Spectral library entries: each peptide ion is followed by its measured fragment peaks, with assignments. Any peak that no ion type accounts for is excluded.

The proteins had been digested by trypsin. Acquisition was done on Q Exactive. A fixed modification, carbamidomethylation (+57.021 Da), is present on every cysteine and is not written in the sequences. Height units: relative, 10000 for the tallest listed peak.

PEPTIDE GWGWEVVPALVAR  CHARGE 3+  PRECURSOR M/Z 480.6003
626.400 [10000] [y6]
529.348 [4182] [y5]
244.108 [3054] [b2]
458.310 [2871] [y4]
159.092 [2747] [immonium W]
175.119 [2676] [y1]
169.098 [2588] [int PA]
216.114 [2405] [a2]
141.103 [1835] [int PA-CO]
282.183 [1616] [int PAL]
313.703 [1356] [y6 2+]
345.226 [1229] [y3]
373.153 [671] [int GWE]
609.368 [461] [y6-NH3]
715.319 [429] [b6]
226.098 [380] [b2-H2O]
301.127 [333] [b3]
185.129 [333] [int AL]
112.088 [317] [immonium R-NH3]
246.155 [254] [y2]
229.132 [235] [y2-NH3]
Reliability: 0.99

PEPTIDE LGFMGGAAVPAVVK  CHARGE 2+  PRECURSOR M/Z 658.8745
120.081 [10000] [immonium F]
513.339 [5093] [y5]
268.166 [2556] [int AVP]
318.182 [1538] [b3]
868.527 [1533] [y10]
169.097 [1412] [int PA]
367.235 [1124] [int VPAV]
257.125 [1025] [int GGAA]
171.113 [880] [b2]
246.182 [752] [y2]
147.113 [588] [y1]
205.098 [539] [int GF]
129.103 [487] [y1-H2O]
612.407 [487] [y6]
811.504 [472] [y9]
683.446 [445] [y7]
345.250 [432] [y3]
186.087 [424] [int GGA]
177.103 [418] [int GF-CO]
143.118 [362] [a2]
130.087 [288] [y1-NH3]
246.091 [251] [int MGG]
754.482 [213] [y8]
200.103 [206] [int GAA]
189.069 [204] [int MG]
141.102 [198] [int PA-CO]
299.171 [189] [int GAAV]
339.203 [187] [int AAVP]
197.129 [153] [int VP]
416.289 [149] [y4]
242.150 [123] [int AAV]
Reliability: 0.99